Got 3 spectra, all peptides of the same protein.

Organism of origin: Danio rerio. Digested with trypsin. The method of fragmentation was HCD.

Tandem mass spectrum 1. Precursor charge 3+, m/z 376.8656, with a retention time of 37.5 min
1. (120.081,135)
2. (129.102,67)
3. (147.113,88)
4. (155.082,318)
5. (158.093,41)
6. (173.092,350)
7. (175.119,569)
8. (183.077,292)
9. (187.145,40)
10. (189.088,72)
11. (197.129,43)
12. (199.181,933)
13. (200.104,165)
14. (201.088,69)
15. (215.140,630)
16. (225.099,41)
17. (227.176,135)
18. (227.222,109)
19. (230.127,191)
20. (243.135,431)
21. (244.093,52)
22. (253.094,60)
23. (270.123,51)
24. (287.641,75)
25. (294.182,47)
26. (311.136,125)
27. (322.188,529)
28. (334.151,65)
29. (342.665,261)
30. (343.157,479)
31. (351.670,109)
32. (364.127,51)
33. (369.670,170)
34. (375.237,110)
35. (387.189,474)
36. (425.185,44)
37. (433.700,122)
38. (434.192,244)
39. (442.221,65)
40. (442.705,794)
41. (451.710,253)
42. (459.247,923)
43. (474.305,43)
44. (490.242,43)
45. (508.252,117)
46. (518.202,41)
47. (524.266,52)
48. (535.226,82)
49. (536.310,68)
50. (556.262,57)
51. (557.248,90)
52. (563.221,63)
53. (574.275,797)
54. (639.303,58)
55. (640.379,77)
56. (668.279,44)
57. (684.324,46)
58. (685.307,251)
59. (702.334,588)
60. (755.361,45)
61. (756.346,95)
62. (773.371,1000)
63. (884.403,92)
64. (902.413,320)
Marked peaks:
| m/z | ion |
|---|---|
| 175.119 | y1 +R |
| 322.188 | y2 +F |
| 459.247 | y3 +H |
| 230.127 | y3++ |
| 574.275 | y4 +D |
| 287.641 | y4++ |
| 702.334 | y5 +Q |
| 351.670 | y5++ |
| 773.371 | y6 +A |
| 387.189 | y6++ |
| 902.413 | y7 +E |
| 451.710 | y7++ |
| 508.252 | y8++ +L |
| 227.176 | b2 +LL |
| 158.093 | y1-NH3 |
| 442.221 | y3-NH3 |
| 556.262 | y4-H2O |
| 557.248 | y4-NH3 |
| 684.324 | y5-H2O |
| 685.307 | y5-NH3 |
| 342.665 | y5-H2O++ |
| 343.157 | y5-NH3++ |
| 755.361 | y6-H2O |
| 756.346 | y6-NH3 |
| 884.403 | y7-H2O |
| 442.705 | y7-H2O++ |
| 199.181 | a2 |
| 173.092 | internal EA-CO |
| 183.077 | internal EA-H2O |
| 200.104 | internal AQ |
| 201.088 | internal EA |
| 215.140 | internal LE-CO |
| 225.099 | internal DH-CO |
| 243.135 | internal LE |
| 244.093 | internal QD |
| 253.094 | internal DH |
| 120.081 | immonium F |
Hits: {"LLEAQDHFR": 0.99}

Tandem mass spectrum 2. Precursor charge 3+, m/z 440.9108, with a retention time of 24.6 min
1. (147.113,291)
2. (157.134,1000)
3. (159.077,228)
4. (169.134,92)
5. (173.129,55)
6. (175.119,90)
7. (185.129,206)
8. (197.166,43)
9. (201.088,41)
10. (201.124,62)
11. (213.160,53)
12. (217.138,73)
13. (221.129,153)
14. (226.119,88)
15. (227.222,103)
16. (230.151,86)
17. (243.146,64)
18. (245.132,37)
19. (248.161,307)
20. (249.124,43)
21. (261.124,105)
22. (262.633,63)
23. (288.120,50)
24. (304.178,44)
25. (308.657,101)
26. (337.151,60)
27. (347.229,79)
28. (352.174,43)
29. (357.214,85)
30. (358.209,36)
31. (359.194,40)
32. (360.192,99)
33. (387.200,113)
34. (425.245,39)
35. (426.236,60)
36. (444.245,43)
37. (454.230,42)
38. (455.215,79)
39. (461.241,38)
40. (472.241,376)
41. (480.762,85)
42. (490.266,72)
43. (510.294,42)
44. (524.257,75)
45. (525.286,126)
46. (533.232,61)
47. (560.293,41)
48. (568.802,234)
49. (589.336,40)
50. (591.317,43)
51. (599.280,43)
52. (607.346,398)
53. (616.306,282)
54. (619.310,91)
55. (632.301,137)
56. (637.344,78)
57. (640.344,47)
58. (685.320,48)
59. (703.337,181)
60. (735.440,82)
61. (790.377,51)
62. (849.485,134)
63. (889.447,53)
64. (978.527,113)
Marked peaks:
| m/z | ion |
|---|---|
| 147.113 | y1 +K |
| 248.161 | y2 +T |
| 347.229 | y3 +V |
| 510.294 | y4 +Y |
| 607.346 | y5 +P |
| 304.178 | y5++ |
| 735.440 | y6 +K |
| 849.485 | y7 +N |
| 425.245 | y7++ |
| 978.527 | y8 +E |
| 525.286 | y9++ +A |
| 568.802 | y10++ +S |
| 185.129 | b2 +AL |
| 472.241 | b5 +SAE |
| 230.151 | y2-H2O |
| 589.336 | y5-H2O |
| 480.762 | y8-H2O++ |
| 560.293 | y10-NH3++ |
| 454.230 | b5-H2O |
| 157.134 | a2 |
| 444.245 | a5 |
| 159.077 | internal SA |
| 173.129 | internal LS-CO |
| 201.088 | internal AE |
| 201.124 | internal LS |
| 243.146 | internal NK |
| 261.124 | internal PY |
| 288.120 | internal SAE |
| 360.192 | internal PYV |
| 461.241 | internal PYVT |
Hits: {"ALSAENKPYVTK": 0.99}

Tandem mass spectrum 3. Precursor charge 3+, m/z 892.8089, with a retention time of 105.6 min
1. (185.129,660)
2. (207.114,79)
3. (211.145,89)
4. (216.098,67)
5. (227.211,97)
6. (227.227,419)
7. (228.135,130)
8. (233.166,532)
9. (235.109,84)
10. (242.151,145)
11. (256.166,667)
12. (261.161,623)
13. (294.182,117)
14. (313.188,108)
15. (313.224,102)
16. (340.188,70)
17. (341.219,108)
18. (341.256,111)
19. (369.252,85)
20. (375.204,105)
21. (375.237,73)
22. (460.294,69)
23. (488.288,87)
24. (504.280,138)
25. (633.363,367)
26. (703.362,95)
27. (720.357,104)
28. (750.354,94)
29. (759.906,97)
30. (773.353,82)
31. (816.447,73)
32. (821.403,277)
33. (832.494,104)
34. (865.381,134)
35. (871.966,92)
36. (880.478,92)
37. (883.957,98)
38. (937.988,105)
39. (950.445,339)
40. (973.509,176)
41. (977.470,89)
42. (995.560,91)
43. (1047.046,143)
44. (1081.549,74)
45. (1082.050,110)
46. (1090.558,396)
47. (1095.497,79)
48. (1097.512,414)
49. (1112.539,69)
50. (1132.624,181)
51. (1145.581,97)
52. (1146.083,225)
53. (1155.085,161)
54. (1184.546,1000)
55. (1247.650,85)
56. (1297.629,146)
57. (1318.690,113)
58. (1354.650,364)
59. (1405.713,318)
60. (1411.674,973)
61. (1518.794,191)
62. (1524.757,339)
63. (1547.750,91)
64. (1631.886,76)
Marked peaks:
| m/z | ion |
|---|---|
| 294.182 | y2 +FK |
| 633.363 | y5 +PEI |
| 832.494 | y7 +AK |
| 995.560 | y8 +Y |
| 1132.624 | y9 +H |
| 1247.650 | y10 +D |
| 1318.690 | y11 +A |
| 1405.713 | y12 +S |
| 703.362 | y12++ |
| 1518.794 | y13 +I |
| 759.906 | y13++ |
| 1631.886 | y14 +L |
| 816.447 | y14++ |
| 880.478 | y15++ +Q |
| 937.988 | y16++ +D |
| 973.509 | y17++ +A |
| 1047.046 | y18++ +F |
| 1090.558 | y19++ +S |
| 185.129 | b2 +IA |
| 256.166 | b3 +A |
| 369.252 | b4 +L |
| 871.966 | y15-NH3++ |
| 1081.549 | y19-H2O++ |
| 1082.050 | y19-NH3++ |
| 1145.581 | y20-H2O++ |
| 1146.083 | y20-NH3++ |
| 341.256 | a4 |
| 313.188 | internal ALQ |
| 340.188 | internal PEI |
Hits: {"IAALQSFADQLISADHYAKPEIFK": 0.99}

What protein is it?
Spectrin alpha chain, non-erythrocytic 1 (sptan1, A0A8M9PQF2).